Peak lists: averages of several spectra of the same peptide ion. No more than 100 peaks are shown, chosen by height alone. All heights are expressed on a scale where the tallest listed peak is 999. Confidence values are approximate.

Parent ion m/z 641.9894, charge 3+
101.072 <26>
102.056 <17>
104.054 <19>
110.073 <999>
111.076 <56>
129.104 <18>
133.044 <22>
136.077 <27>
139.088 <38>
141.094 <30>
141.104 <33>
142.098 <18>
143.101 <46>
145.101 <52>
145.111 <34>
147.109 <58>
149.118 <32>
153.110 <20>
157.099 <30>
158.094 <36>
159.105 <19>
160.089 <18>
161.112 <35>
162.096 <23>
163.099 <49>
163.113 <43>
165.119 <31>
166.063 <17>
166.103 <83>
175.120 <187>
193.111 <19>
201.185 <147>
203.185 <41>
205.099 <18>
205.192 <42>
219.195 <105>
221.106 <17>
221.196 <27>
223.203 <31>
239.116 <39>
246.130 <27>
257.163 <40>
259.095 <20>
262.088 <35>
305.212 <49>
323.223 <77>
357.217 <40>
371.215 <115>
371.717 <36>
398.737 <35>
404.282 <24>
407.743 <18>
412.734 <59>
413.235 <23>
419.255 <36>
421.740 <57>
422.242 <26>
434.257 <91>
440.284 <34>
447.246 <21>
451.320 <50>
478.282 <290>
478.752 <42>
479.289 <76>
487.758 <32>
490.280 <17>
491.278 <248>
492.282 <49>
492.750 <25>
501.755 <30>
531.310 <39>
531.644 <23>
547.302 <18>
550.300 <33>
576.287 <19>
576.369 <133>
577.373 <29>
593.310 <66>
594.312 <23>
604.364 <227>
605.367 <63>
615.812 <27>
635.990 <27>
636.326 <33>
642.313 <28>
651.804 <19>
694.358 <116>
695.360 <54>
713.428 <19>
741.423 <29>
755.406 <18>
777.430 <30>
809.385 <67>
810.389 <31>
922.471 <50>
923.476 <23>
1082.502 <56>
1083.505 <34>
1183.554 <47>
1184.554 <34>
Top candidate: (+304.21)-EGIHTC(+57.02)LDTN(+0.98)GFVR
Confidence: 99%
Modified residues: an iTRAQ 8-plex tag on the N-terminus, carbamidomethylation on C6 and deamidation on N10; Formula: C75[13C]7H130N23[15N]O27S; Monoisotopic mass: 1922.9463 Da; Source protein: Pyruvate formate-lyase 1-activating enzyme (pflA, P0A9N4); Residues whose order the peaks leave open: G11-V13
Ions assigned:
mz,ion
102.056,imm(E)
110.073,imm(H)
111.076,imm(H) 13C
133.044,imm(C(cam))
158.094,y1-NH3
175.120,y1
205.099,int. GF
221.106,int. HT-H2O
239.116,int. HT
257.163,y2-NH3
262.088,int. TC(+57.02)
305.212,tag ion
371.215,b4 2+
371.717,b4 2+ 13C
412.734,b5-H2O 2+
413.235,b5-H2O 2+ 13C
421.740,b5 2+
422.242,b5 2+ 13C
434.257,b1
478.282,y4
479.289,y4 13C
491.278,b2
492.282,b2 13C
492.750,b6-H2O 2+
501.755,b6 2+
576.287,y5-NH3
576.369,a3
577.373,a3 13C
593.310,y5
594.312,y5 13C
604.364,b3
605.367,b3 13C
615.812,b8 2+
635.990,p-H2O 3+
636.326,p-H2O 3+ 13C
651.804,y11-H2O 2+
694.358,y6
695.360,y6 13C
713.428,a4
741.423,b4
809.385,y7
810.389,y7 13C
922.471,y8
923.476,y8 13C
1082.502,y9
1083.505,y9 13C
1183.554,y10
1184.554,y10 13C

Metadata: The sample was taken from Escherichia coli. Fragment ions were generated by HCD.